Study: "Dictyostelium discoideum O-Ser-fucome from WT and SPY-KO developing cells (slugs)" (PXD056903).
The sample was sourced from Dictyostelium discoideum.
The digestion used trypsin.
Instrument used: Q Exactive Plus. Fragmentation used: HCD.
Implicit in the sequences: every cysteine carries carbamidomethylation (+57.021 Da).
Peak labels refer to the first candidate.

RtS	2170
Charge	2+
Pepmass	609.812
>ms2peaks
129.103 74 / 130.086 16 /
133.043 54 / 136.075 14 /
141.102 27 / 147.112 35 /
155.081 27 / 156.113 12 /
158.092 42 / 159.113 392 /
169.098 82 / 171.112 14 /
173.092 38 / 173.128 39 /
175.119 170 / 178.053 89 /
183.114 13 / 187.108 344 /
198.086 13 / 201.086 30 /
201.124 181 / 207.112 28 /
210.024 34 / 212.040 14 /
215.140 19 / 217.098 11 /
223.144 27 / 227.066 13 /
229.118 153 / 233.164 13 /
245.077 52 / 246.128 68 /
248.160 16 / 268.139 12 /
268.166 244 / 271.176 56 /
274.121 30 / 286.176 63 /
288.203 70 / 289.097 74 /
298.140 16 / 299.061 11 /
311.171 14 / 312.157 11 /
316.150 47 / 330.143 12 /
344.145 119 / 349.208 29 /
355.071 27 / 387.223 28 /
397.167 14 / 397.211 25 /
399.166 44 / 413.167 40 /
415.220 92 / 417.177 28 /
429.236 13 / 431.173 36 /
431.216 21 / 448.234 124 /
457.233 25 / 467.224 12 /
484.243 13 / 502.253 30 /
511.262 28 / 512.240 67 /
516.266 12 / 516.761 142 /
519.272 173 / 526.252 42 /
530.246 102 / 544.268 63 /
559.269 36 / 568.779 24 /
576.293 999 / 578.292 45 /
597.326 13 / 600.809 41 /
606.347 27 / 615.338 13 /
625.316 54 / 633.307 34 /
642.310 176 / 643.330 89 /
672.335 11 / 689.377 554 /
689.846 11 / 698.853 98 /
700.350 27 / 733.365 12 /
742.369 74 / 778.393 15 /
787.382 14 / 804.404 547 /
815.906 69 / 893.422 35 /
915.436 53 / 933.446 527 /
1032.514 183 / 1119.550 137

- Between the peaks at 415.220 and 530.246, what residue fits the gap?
  The gap equals 115.026 and corresponds to aspartate (D), which has a residue mass of 115.027.

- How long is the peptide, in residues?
  11 amino acid residues.

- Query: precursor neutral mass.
  Subtract 1.00728 from the m/z and multiply the result by 2: 1217.609 Da.

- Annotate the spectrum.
  y5 (576.293) | y6 (689.377) | y7 (804.404) | y8 (933.446) | a2 (159.113) | b2 (187.108) | b3-H2O (268.166) | y9 (1032.514) | int(VE-CO) (201.124) | y4 (519.272) | y1 (175.119) | int(VE) (229.118) | y9²⁺ (516.761) | y10 (1119.550) | y3 (448.234) | int(VED) (344.145) | b5 (530.246) | b4 (415.220) | b6 (643.330) | b2-H2O (169.098) | int(GAC) (289.097) | y2 (288.203) | int(CL-CO) (246.128) | b5-H2O (512.240) | b3 (286.176) | y2-NH3 (271.176) | b6-H2O (625.316) | imm. C(cam) (133.043) | y8-H2O (915.436) | int(ED) (245.077) | int(SVE) (316.150) | y1-NH3 (158.092) | p-H2O²⁺ (600.809) | y5-NH3 (559.269) | int(CL) (274.121) | a5 (502.253) | a4 (387.223) | b7 (700.350) | int(VEDI) (457.233) | b4-H2O (397.211) | int(SVE-H2O) (298.140) | y7-NH3 (787.382) | int(IG) (171.112) | int(ED-H2O) (227.066) | a6 (615.338) | y8²⁺ (467.224)

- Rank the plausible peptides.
  1. VSVEDIGACLR | 0.99

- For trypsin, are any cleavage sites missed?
  Zero missed sites.

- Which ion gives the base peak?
  At m/z 576.293: y5, corresponding to the last 5 residues (GACLR), charge 1+.

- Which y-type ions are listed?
  y1, y2, y3, y4, y5, y6, y7, y8, y9 and y10.